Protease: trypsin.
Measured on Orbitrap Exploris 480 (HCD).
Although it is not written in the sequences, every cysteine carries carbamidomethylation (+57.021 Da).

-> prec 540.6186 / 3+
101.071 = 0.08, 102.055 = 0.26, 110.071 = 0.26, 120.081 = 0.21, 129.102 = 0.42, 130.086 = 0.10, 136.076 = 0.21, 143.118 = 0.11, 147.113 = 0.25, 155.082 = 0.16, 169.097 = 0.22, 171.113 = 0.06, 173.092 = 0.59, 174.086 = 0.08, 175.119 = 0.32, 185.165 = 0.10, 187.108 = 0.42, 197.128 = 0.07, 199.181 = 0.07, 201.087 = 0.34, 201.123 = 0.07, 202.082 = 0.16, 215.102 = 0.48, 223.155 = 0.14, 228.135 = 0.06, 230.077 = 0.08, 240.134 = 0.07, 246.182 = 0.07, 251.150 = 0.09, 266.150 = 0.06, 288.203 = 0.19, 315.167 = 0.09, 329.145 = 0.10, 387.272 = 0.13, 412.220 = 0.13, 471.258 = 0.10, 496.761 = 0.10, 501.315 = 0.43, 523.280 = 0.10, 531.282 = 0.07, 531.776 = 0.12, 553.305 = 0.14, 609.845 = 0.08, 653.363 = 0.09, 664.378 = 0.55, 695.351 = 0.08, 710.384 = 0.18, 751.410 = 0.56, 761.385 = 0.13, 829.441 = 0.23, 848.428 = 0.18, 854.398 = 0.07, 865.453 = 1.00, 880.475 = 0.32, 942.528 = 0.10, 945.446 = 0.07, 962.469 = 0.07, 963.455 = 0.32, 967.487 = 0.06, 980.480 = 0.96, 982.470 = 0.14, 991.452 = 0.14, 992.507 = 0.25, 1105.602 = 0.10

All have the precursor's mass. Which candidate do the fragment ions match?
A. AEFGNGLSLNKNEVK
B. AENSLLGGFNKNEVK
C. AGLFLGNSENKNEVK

Option B.

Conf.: 0.99
Peaks accounted for: E immonium 102.055 | F immonium 120.081 | y1-H2O 129.102 | y1-NH3 130.086 | y1 147.113 | a2 173.092 | b2 201.087 | internal LGG 228.135 | y2 246.182 | internal NSL 315.167 | y4-H2O 471.258 | y9 2+ 496.761 | y10 2+ 553.305 | y11 2+ 609.845 | y12 2+ 653.363 | y13 2+ 710.384 | y9 992.507 | y10 1105.602